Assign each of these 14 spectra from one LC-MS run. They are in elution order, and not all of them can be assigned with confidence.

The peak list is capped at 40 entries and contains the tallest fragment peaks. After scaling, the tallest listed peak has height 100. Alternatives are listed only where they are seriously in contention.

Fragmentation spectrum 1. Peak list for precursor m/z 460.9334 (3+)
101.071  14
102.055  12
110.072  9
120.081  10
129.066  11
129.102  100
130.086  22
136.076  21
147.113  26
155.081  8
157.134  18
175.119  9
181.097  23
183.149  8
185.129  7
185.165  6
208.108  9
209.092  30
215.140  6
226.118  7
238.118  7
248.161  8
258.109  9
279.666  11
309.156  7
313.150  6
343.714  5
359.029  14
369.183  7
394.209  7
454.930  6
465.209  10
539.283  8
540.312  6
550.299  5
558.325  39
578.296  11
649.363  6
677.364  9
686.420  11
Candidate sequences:
#1 QPGAELVKPGASVK - good
Matched intensity: 63%
Cleavages seen: 4 of 13
Residues the ladder does not order: Q1-P2, G3-V7, P9-V13
Ions assigned: 101.071 -> a1+, 102.055 -> Imm-E, 129.102 -> y1-H2O+, 130.086 -> y1-NH3+, 147.113 -> y1+, 208.108 -> b2-H2O+, 209.092 -> b2-NH3+, 226.118 -> b2+, 258.109 -> GAE internal, 279.666 -> y6++, 313.150 -> PGAS internal, 343.714 -> y7++, 454.930 -> prec-H2O+++, 465.209 -> b5-H2O+, 540.312 -> y6-H2O+, 558.325 -> y6+, 578.296 -> b6-H2O+, 677.364 -> b7-H2O+, 686.420 -> y7+

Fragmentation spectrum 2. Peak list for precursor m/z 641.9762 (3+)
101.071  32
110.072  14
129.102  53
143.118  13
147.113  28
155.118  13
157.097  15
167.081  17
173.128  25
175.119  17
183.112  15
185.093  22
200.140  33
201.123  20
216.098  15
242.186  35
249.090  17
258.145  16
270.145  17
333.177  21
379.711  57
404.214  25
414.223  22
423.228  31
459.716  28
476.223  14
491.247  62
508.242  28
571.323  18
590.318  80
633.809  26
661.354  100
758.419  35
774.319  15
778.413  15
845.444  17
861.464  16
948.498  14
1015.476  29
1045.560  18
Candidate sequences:
#1 GNIM(ox)MTQSPSSLAVSAGEK - tentative
#2 GNIMM(ox)TQSPSSLAVSAGEK - tentative
Ions assigned under the best match: 101.071 -> Imm-Q, 129.102 -> y1-H2O+, 147.113 -> y1+, 216.098 -> SAG internal, 258.145 -> y2-H2O+, 333.177 -> y3+, 404.214 -> y4+, 491.247 -> y5+, 590.318 -> y6+, 661.354 -> y7+, 774.319 -> b7-H2O+, 861.464 -> y9+, 948.498 -> y10+, 1045.560 -> y11+

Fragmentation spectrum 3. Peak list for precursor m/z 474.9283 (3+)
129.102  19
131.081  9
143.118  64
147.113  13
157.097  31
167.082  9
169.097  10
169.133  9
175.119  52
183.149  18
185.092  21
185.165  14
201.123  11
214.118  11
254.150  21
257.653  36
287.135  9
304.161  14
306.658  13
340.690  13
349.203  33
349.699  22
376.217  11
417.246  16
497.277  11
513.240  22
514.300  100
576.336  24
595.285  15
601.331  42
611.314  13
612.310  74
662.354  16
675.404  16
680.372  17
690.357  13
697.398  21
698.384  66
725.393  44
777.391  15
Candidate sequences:
#1 VNNK(cam)DLPAPIER - speculative
#2 VNNKD(cam)LPAPIER - speculative
#3 (cam)-VNNKDLPAPIER - speculative
Ions assigned under the best match: 175.119 -> y1+, 214.118 -> b2+, 257.653 -> y4++, 287.135 -> y2-NH3+, 304.161 -> y2+, 417.246 -> y3+, 497.277 -> y4-NH3+, 514.300 -> y4+, 662.354 -> y11++

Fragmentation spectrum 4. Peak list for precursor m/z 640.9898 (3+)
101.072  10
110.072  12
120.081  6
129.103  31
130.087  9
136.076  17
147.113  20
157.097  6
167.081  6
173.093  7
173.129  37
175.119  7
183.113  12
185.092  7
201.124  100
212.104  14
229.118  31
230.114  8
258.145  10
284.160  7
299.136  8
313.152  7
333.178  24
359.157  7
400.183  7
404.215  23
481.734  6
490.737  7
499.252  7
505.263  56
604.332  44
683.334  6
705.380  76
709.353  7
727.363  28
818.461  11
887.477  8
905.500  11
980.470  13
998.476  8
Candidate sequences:
#1 GDIVMTQSPSSLTVTAGEK - good
Matched intensity: 81%
Cleavages seen: 8 of 18
Residues the ladder does not order: G1-S10, G17-E18
Ions assigned: 101.072 -> Imm-Q, 129.103 -> y1-H2O+, 130.087 -> y1-NH3+, 147.113 -> y1+, 157.097 -> SP-CO internal, 167.081 -> SP-H2O internal, 173.093 -> TA internal, 173.129 -> SL-CO internal, 183.113 -> SL-H2O internal, 185.092 -> SP internal, 201.124 -> SL internal, 212.104 -> TQ-H2O internal, 229.118 -> DI internal, 230.114 -> TQ internal, 258.145 -> a3+, 313.152 -> QSP internal, 333.178 -> y3+, 359.157 -> SPSS internal, 400.183 -> QSPS internal, 404.215 -> y4+, 505.263 -> y5+, 604.332 -> y6+, 705.380 -> y7+, 818.461 -> y8+, 887.477 -> y9-H2O+, 905.500 -> y9+

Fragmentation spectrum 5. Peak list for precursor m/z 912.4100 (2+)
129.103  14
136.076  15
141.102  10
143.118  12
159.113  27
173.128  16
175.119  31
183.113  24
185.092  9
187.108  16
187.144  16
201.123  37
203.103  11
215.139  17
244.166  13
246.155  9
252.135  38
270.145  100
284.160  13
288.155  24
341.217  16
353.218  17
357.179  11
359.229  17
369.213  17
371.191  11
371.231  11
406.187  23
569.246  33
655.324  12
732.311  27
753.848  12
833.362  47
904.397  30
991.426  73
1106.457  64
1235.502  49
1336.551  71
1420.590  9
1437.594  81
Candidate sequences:
#1 LSSVTTEDSATYYC(cam)AR - fair
Ions assigned: 136.076 -> Imm-Y, 159.113 -> SV-CO internal, 173.128 -> a2+, 175.119 -> y1+, 183.113 -> b2-H2O+, 185.092 -> TT-H2O internal, 187.108 -> SV internal, 201.123 -> b2+, 203.103 -> TT internal, 246.155 -> y2+, 270.145 -> b3-H2O+, 288.155 -> b3+, 369.213 -> b4-H2O+, 406.187 -> y3+, 569.246 -> y4+, 732.311 -> y5+, 833.362 -> y6+, 904.397 -> y7+, 991.426 -> y8+, 1106.457 -> y9+, 1235.502 -> y10+, 1336.551 -> y11+, 1437.594 -> y12+

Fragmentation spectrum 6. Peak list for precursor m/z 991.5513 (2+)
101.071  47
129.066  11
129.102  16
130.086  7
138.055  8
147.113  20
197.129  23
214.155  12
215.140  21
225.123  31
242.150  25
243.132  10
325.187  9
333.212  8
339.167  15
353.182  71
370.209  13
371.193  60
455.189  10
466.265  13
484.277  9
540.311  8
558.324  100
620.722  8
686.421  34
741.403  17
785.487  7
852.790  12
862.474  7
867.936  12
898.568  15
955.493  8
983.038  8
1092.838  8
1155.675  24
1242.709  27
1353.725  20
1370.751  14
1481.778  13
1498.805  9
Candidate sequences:
#1 E(me)VQLQQSGAELVKPGASVK - good
Matched intensity: 86%
Cleavages seen: 13 of 18
Residues the ladder does not order: E1-V2, G8-A9, P14-A16, S17-V18
Ions assigned: 101.071 -> Imm-Q, 129.066 -> GA internal, 129.102 -> y1-H2O+, 130.086 -> y1-NH3+, 147.113 -> y1+, 214.155 -> QL-CO internal, 215.140 -> a2+, 225.123 -> b2-H2O+, 242.150 -> QL internal, 243.132 -> b2+, 333.212 -> y3+, 353.182 -> b3-H2O+, 370.209 -> QLQ internal, 371.193 -> b3+, 466.265 -> b4-H2O+, 484.277 -> b4+, 540.311 -> y6-H2O+, 558.324 -> y6+, 686.421 -> y7+, 741.403 -> y15-NH3++, 785.487 -> y8+, 898.568 -> y9+, 955.493 -> b9+, 983.038 -> prec-NH3++, 1155.675 -> y12+, 1242.709 -> y13+, 1353.725 -> y14-NH3+, 1370.751 -> y14+, 1481.778 -> y15-NH3+, 1498.805 -> y15+

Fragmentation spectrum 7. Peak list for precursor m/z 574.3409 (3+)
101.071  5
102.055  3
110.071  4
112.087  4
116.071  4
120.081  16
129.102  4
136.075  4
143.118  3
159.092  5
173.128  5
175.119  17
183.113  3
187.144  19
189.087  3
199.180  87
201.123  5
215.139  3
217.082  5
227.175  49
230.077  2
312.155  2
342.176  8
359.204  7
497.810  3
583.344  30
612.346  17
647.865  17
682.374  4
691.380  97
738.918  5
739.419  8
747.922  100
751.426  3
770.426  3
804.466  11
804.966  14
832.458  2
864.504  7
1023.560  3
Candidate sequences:
#1 LLISEGNLLRPGVPSR - fair
Ions assigned: 102.055 -> Imm-E, 112.087 -> Imm-R-NH3, 173.128 -> IS-CO internal, 175.119 -> y1+, 183.113 -> IS-H2O internal, 189.087 -> SE-CO internal, 199.180 -> a2+, 201.123 -> IS internal, 217.082 -> SE internal, 227.175 -> b2+, 342.176 -> y3-NH3+, 359.204 -> y3+, 497.810 -> y9++, 583.344 -> y11++, 612.346 -> y6+, 647.865 -> y12++, 682.374 -> y13-H2O++, 691.380 -> y13++, 738.918 -> y14-H2O++, 739.419 -> y14-H2O++ 13C, 747.922 -> y14++, 751.426 -> y7-NH3+, 804.466 -> y15++, 804.966 -> y15++ 13C, 864.504 -> y8-NH3+

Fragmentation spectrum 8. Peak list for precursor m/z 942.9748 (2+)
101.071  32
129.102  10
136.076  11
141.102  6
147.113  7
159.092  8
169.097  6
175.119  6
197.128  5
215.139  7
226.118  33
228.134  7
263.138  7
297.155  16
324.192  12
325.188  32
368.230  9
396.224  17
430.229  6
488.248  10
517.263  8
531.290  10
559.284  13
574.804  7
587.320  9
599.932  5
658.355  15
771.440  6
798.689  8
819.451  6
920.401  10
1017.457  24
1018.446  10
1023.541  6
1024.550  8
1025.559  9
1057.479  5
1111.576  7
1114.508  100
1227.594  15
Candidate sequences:
#1 APQVYVLPPPEEE(cam)MTK - speculative
#2 APQVYVLPPPEE(cam)EMTK - speculative
#3 APQVYVLPPPE(cam)EEMTK - speculative
#4 APQVYVLPPPEEEM(cam)TK - speculative
Ions assigned under the best match: 101.071 -> Imm-Q, 129.102 -> y1-H2O+, 136.076 -> Imm-Y, 141.102 -> a2+, 147.113 -> y1+, 169.097 -> b2+, 226.118 -> PQ internal, 228.134 -> QV internal, 263.138 -> VY internal, 297.155 -> b3+, 325.188 -> PQV internal, 368.230 -> a4+, 396.224 -> b4+, 488.248 -> PQVY internal, 531.290 -> a5+, 559.284 -> b5+, 587.320 -> PQVYV internal, 658.355 -> b6+, 771.440 -> b7+, 920.401 -> y7+, 1017.457 -> y8+, 1114.508 -> y9+, 1227.594 -> y10+

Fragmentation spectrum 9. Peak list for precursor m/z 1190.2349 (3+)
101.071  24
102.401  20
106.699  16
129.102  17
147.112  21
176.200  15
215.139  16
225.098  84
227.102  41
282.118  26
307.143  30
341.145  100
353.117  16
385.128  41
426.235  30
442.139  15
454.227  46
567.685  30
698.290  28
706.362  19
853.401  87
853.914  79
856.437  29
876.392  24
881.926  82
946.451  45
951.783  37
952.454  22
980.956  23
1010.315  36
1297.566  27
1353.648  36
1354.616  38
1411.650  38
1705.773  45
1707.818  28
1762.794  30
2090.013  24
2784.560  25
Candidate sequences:
#1 SHC(cam)IAEVEKDAIPENLPPLTADFAEDK(cam)DVC(cam)K - speculative
#2 SHC(cam)IAEVEKDAIPE(cam)NLPPLTADFAEDKDVC(cam)K - speculative
#3 SHC(cam)IAEVEKDAIPENLPPLTADFAEDKD(cam)VC(cam)K - speculative
Ions assigned under the best match: 129.102 -> y1-H2O+, 147.112 -> y1+, 225.098 -> b2+, 307.143 -> y2+, 341.145 -> PEN internal, 385.128 -> b3+, 454.227 -> IPEN internal, 698.290 -> b6+, 706.362 -> y5+, 881.926 -> y15++, 952.454 -> b17++, 1353.648 -> b12+, 1354.616 -> y11+

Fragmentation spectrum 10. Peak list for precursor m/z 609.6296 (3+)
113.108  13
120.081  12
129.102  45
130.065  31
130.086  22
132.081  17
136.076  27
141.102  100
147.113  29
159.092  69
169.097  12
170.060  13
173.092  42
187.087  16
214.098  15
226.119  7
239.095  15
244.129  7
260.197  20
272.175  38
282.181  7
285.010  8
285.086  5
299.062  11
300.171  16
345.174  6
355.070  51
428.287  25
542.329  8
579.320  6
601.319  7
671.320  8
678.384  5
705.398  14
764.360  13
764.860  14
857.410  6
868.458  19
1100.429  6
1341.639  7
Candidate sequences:
#1 IWWDDDKYYNPALK - firm
Matched intensity: 63%
Cleavages seen: 8 of 13
Residues the ladder does not order: I1-W2, D4-K7, P11-A12
Ions assigned: 129.102 -> y1-H2O+, 130.086 -> y1-NH3+, 136.076 -> Imm-Y, 141.102 -> PA-CO internal, 147.113 -> y1+, 159.092 -> Imm-W, 169.097 -> PA internal, 244.129 -> DK internal, 260.197 -> y2+, 272.175 -> a2+, 282.181 -> PAL internal, 300.171 -> b2+, 428.287 -> y4+, 542.329 -> y5+, 671.320 -> y11++, 705.398 -> y6+, 764.360 -> y12++, 764.860 -> y12++ 13C, 868.458 -> y7+, 1341.639 -> y11+

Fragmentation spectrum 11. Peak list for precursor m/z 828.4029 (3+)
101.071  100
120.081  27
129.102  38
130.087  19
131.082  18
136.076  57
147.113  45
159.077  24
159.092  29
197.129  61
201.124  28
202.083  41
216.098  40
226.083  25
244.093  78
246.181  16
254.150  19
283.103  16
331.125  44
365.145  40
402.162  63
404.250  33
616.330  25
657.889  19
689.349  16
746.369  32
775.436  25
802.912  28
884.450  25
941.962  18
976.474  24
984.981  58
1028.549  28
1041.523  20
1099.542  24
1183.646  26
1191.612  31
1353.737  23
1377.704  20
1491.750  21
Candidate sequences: no confident match

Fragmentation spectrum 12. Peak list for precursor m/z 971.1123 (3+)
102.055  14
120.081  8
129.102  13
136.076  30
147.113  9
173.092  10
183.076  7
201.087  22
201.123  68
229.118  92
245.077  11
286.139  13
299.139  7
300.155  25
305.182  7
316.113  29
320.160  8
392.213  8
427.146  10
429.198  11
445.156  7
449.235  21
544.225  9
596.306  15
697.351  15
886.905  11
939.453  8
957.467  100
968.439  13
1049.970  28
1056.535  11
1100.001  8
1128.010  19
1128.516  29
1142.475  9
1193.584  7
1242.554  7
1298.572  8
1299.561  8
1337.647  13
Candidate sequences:
#1 VEAEDLGVYYC(cam)FQGSHVPYTFGSGTK - fair
Ions assigned: 102.055 -> Imm-E, 120.081 -> Imm-F, 129.102 -> y1-H2O+, 136.076 -> Imm-Y, 147.113 -> y1+, 173.092 -> EA-CO internal, 183.076 -> EA-H2O internal, 201.087 -> EA internal, 201.123 -> a2+, 229.118 -> b2+, 245.077 -> ED internal, 286.139 -> DLG internal, 300.155 -> b3+, 305.182 -> y3+, 316.113 -> AED internal, 320.160 -> GVY internal, 392.213 -> y4+, 429.198 -> b4+, 445.156 -> EAED internal, 449.235 -> y5+, 544.225 -> b5+, 596.306 -> y6+, 697.351 -> y7+, 886.905 -> y16++, 939.453 -> y9-H2O+, 957.467 -> y9+, 968.439 -> y17++, 1049.970 -> y18++, 1056.535 -> y10+, 1128.010 -> y20++, 1128.516 -> y20++ 13C, 1193.584 -> y11+, 1299.561 -> b11+, 1337.647 -> y13+

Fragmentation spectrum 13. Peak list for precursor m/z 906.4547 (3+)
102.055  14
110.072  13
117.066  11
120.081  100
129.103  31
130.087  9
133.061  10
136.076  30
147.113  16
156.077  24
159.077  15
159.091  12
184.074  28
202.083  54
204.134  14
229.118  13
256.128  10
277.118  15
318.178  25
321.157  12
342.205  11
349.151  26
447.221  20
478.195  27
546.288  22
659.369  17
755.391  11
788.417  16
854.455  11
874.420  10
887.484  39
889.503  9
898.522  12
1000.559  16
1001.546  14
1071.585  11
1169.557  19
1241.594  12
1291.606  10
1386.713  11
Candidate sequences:
#1 (cam)-SGFEPASLKEEVGEEAIVELVENGK - fair
Ions assigned: 102.055 -> Imm-E, 117.066 -> a1+, 120.081 -> Imm-F, 129.103 -> y1-H2O+, 130.087 -> y1-NH3+, 147.113 -> y1+, 159.077 -> AS internal, 184.074 -> b2-H2O+, 202.083 -> b2+, 204.134 -> y2+, 229.118 -> EV internal, 256.128 -> PAS internal, 277.118 -> FE internal, 318.178 -> y3+, 321.157 -> a3+, 342.205 -> IVE internal, 349.151 -> b3+, 447.221 -> y4+, 478.195 -> b4+, 546.288 -> y5+, 659.369 -> y6+, 788.417 -> y7+, 887.484 -> y8+, 1000.559 -> y9+, 1386.713 -> y13+

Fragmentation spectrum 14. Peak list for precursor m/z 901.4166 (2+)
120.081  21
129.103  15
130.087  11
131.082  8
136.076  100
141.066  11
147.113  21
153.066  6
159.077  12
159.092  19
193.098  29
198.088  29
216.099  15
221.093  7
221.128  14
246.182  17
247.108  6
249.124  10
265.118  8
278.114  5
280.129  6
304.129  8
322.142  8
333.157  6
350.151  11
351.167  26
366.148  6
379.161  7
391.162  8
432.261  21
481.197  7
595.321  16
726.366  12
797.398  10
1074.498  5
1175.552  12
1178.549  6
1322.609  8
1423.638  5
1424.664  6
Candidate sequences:
#1 ASGYTFTDH(ox)IM(ox)NWVK - tentative
#2 ASGYTFTDHIM(ox)NW(ox)VK - speculative
Ions assigned under the best match: 120.081 -> Imm-F, 129.103 -> y1-H2O+, 130.087 -> y1-NH3+, 131.082 -> a2+, 136.076 -> Imm-Y, 141.066 -> b2-H2O+, 147.113 -> y1+, 159.077 -> b2+, 159.092 -> Imm-W, 193.098 -> GY-CO internal, 198.088 -> b3-H2O+, 216.099 -> b3+, 221.093 -> GY internal, 221.128 -> TF-CO internal, 246.182 -> y2+, 247.108 -> YT-H2O internal, 249.124 -> TF internal, 265.118 -> YT internal, 304.129 -> GYT-H2O internal, 322.142 -> GYT internal, 351.167 -> a4+, 379.161 -> b4+, 432.261 -> y3+, 1074.498 -> y8+, 1175.552 -> y9+, 1322.609 -> y10+

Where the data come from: Proteolytic enzyme: trypsin. The instrument was Q Exactive HF, and the fragmentation method was HCD.